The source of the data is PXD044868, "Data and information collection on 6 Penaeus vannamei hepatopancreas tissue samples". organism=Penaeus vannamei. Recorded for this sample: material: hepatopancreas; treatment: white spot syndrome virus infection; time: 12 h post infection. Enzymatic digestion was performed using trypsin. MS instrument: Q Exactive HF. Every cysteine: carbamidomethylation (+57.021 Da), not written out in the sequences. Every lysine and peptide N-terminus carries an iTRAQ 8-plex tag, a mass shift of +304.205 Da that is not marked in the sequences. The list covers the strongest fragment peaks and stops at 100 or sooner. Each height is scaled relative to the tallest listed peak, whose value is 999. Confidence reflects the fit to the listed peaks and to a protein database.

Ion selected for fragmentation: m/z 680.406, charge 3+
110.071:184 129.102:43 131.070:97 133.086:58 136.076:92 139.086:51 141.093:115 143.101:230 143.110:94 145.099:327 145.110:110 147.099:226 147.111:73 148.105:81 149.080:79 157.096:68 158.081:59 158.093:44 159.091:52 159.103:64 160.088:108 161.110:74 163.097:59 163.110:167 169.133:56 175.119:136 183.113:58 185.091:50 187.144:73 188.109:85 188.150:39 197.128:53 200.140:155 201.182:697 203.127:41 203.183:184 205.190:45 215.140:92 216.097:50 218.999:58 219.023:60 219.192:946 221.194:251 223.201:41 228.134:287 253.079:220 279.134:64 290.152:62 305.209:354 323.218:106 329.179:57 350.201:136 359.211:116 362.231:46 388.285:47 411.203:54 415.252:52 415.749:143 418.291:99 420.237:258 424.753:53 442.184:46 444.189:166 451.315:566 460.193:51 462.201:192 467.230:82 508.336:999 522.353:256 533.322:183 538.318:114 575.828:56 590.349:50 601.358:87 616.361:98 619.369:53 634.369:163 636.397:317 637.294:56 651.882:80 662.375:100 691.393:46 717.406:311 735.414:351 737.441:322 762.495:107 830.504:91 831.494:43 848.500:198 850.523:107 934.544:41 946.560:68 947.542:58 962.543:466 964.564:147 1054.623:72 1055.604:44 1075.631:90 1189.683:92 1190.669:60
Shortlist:
- DLTTININLTNAK, 99%
Modified residues: only the fixed ones | Molecular formula: C75[13C]14H155N23[15N]2O28 | Monoisotopic mass: 2038.1884 Da | Bond coverage: 12 of 12 | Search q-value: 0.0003 | Protein's organism: Penaeus vannamei | Neutral mass: 2038.196 Da | Residues the ladder does not order: none
Explained peaks: intact tag 305.21 | int(TIN) 329.18 | b1 420.24 | y1 451.32 | y2 522.35 | b2 533.32 | b3-H2O 616.36 | y3-NH3 619.37 | b3 634.37 | y3 636.40 | b4-H2O 717.41 | b4 735.41 | y4 737.44 | b5 848.50 | y5 850.52 | a6 934.54 | y6-H2O 946.56 | y6-NH3 947.54 | b6 962.54 | y6 964.56 | b7 1075.63 | b8 1189.68